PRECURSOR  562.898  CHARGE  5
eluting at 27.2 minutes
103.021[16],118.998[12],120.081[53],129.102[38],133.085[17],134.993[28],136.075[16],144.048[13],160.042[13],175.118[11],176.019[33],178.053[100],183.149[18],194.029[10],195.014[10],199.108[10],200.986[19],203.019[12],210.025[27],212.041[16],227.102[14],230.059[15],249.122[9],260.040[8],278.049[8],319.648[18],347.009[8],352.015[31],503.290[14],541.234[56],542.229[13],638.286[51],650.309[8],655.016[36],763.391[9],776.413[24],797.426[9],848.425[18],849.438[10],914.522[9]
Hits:
#1 [-17.0265]-QSRGEPPLPEEDLSKLFKPHQAPAR | tentative, 60%
Neutral mass: 2809.454 Da
Explained peaks:
mz,ion
120.081,immonium F
175.118,y1
319.648,b6++
541.234,b5
638.286,b6
655.016,y17+++
776.413,y7
848.425,b8

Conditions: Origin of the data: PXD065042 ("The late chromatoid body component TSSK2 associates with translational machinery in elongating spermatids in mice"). The biological source of the sample is Mus musculus. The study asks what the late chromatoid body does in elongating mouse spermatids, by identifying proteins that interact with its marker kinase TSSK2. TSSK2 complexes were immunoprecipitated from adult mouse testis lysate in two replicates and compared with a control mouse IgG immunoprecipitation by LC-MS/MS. The sample: strain: C57BL/6; material: testis lysate; treatment: anti-TSSK2 immunoprecipitation; extract: co-immunoprecipitation on Protein G beads. The proteins underwent trypsin digestion. The instrument was Q Exactive HF, and the fragmentation method was HCD.